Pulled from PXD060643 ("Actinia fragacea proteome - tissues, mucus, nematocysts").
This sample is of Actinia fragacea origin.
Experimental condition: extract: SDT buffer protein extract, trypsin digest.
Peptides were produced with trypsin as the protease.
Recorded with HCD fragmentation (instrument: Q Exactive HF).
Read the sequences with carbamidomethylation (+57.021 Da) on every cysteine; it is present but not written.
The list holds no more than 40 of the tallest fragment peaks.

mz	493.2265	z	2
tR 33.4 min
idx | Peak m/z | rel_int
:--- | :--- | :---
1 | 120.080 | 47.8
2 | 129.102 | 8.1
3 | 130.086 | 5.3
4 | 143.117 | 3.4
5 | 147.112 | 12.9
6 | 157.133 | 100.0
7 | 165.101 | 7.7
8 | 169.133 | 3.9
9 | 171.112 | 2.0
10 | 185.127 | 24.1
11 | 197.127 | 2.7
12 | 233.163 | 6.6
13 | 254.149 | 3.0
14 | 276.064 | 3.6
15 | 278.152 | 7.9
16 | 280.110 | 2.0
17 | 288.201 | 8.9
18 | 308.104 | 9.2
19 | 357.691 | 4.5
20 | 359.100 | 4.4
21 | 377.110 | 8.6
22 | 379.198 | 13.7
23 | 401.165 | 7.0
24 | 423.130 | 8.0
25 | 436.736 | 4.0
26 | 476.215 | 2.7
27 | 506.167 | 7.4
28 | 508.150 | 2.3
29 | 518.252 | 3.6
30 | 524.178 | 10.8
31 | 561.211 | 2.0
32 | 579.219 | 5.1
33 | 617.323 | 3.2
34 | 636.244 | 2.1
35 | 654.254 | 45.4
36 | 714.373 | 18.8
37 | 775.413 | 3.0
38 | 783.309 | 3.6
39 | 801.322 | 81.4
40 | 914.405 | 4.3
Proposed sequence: ALFCDTMK 0.99
Error: -2.5 ppm | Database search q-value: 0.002 | Peptide ends: one end was not made by the enzyme | Residues whose order the peaks leave open: C4-D5
Identified fragments: 120.080 (immonium F) | 129.102 (y(1)-H2O) | 130.086 (y(1)-NH3) | 147.112 (y(1)) | 157.133 (a(2)) | 185.127 (b(2)) | 276.064 (internal-CD) | 278.152 (y(2)) | 280.110 (internal-FC-CO) | 308.104 (internal-FC) | 359.100 (internal-CDT-H2O) | 377.110 (internal-CDT) | 379.198 (y(3)) | 401.165 (y(6)²⁺) | 423.130 (internal-FCD) | 476.215 (y(4)-H2O) | 508.150 (internal-CDTM) | 524.178 (internal-FCDT) | 636.244 (y(5)-H2O) | 654.254 (y(5)) | 783.309 (y(6)-H2O) | 801.322 (y(6)) | 914.405 (y(7))